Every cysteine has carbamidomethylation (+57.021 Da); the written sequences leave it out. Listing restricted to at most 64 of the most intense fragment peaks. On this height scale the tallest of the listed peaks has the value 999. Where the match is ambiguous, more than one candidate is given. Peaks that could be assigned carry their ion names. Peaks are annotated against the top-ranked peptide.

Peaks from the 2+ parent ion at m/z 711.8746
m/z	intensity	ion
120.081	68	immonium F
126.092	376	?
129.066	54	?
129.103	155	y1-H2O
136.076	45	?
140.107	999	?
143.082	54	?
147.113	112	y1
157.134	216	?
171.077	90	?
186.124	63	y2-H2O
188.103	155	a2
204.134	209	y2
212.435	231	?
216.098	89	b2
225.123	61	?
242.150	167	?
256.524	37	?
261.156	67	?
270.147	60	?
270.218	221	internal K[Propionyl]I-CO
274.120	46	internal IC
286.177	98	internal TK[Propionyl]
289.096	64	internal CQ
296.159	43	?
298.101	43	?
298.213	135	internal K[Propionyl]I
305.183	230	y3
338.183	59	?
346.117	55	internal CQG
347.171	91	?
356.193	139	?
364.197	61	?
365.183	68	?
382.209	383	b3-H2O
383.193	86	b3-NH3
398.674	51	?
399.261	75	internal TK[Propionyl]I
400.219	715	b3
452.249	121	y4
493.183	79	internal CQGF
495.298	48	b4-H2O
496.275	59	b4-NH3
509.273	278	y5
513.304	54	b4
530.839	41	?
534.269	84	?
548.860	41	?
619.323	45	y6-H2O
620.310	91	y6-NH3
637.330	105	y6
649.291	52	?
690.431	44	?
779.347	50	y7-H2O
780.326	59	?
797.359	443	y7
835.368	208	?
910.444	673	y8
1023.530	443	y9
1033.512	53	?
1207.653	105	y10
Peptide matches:
#1 NTK[Propionyl]IICQGFTGK: probable
PTMs: propionylation on K3 | Elemental formula: C62H103N17O19S | Intensity explained: 61% | Bond coverage: 10 of 11 | Protein: Succinate--CoA ligase [ADP/GDP-forming] subunit alpha, mitochondrial (Suclg1, Q9WUM5) | Location: 55-66 | Organism: Mus musculus | Residues whose order the peaks leave open: N1-T2

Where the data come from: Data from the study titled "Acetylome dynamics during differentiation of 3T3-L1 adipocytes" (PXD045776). The origin of the sample is Mus musculus. Conditions of this sample: strain: 3T3-L1; material: differentiating adipocyte cells; extract: acetyl-lysine peptide immunoaffinity enrichment. The enzyme used for digestion was trypsin. Instrument for these spectra: Q Exactive HF.